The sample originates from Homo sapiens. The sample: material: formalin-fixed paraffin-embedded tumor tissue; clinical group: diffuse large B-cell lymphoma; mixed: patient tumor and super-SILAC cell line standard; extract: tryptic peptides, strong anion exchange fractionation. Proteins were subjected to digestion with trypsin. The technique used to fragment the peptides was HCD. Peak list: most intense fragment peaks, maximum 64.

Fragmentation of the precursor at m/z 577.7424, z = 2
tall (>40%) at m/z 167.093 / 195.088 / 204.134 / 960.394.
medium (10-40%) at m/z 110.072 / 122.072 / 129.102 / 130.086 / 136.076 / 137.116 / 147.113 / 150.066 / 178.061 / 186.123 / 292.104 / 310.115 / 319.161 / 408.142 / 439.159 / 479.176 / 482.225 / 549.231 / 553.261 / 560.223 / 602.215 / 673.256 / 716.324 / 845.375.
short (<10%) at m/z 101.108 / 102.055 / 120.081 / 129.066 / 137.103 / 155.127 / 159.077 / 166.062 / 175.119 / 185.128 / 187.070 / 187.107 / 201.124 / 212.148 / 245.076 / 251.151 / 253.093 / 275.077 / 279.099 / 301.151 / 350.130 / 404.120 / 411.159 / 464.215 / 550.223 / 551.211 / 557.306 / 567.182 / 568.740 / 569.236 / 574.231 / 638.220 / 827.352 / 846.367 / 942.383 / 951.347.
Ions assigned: 147.11 y1, 204.13 y2, 319.16 y3, 482.23 y4, 553.26 y5, 716.32 y6, 845.38 y7, 960.39 y8, 549.23 y9^2, 195.09 b2, 310.12 b3, 439.16 b4, 602.22 b5, 673.26 b6, 951.35 b8, 129.10 y1-18, 130.09 y1-17, 186.12 y2-18, 187.11 y2-17, 301.15 y3-18, 464.22 y4-18, 827.35 y7-18, 942.38 y8-18, 292.10 b3-18, 167.09 a2, 568.74 prec-18^2, 245.08 internal DQ[Deamidated], 253.09 internal HD, 279.10 internal YD, 408.14 internal DQ[Deamidated]Y, 479.18 internal DQ[Deamidated]YA, 101.11 imm K, 110.07 imm H, 136.08 imm Y
Sequence: GHDQ[Deamidated]YAYDGK (prob. 99%)
Modified residues: deamidation on Q4
Molecular formula: C50H67N13O19
Matched intensity: 76%
Species: Homo sapiens